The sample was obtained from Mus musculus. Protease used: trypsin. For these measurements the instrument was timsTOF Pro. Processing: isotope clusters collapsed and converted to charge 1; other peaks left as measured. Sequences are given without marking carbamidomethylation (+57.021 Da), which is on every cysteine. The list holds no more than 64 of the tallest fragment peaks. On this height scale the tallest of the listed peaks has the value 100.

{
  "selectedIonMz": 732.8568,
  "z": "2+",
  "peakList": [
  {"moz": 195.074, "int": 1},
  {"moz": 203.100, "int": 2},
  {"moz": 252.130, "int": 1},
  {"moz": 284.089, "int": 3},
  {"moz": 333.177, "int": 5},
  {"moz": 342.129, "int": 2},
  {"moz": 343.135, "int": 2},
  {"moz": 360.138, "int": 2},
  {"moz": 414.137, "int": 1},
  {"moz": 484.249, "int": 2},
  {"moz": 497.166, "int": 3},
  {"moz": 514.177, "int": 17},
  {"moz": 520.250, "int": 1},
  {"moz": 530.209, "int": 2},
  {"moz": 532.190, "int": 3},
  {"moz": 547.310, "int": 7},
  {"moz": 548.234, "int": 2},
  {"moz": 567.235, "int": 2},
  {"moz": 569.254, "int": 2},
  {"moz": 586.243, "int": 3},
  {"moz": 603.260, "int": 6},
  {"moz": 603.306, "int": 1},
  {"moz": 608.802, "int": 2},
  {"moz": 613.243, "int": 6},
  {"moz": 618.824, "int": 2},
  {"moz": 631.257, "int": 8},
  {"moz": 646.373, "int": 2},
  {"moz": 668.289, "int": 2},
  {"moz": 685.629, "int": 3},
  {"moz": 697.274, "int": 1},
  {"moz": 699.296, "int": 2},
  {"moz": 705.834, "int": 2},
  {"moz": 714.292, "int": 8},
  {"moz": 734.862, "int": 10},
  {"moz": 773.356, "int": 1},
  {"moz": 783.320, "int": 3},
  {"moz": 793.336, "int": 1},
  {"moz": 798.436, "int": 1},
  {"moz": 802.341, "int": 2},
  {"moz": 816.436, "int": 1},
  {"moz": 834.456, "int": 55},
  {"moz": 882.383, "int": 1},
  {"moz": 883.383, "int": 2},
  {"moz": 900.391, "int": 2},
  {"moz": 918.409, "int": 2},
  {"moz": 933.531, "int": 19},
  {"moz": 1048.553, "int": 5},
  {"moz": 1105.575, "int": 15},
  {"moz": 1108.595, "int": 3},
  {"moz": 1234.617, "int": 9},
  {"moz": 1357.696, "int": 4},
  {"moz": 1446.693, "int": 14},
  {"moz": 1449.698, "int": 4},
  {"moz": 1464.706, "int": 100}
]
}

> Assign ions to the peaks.
1464.71 precursor, 834.46 y7, 933.53 y8, 514.18 b5-H2O, 1105.58 y10, 1234.62 y11, 714.29 b7-H2O, 631.26 b6, 547.31 y4, 613.24 b6-H2O, 603.26 a6, 1048.55 y9, 333.18 y3, 532.19 b5, 918.41 b9, 900.39 b9-H2O, 203.10 a2, 646.37 y5, 360.14 b3, 608.80 y11-H2O 2+, 342.13 b3-H2O

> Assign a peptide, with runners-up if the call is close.
ETEGDVTSVK[hydroxyisobutyryl]DAK
ID confidence: 90%

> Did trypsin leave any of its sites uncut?
There are none.

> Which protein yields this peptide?
T-complex protein 1 subunit theta (Cct8, P42932), residues 226 to 238; it is shared, with other genes numbering 1.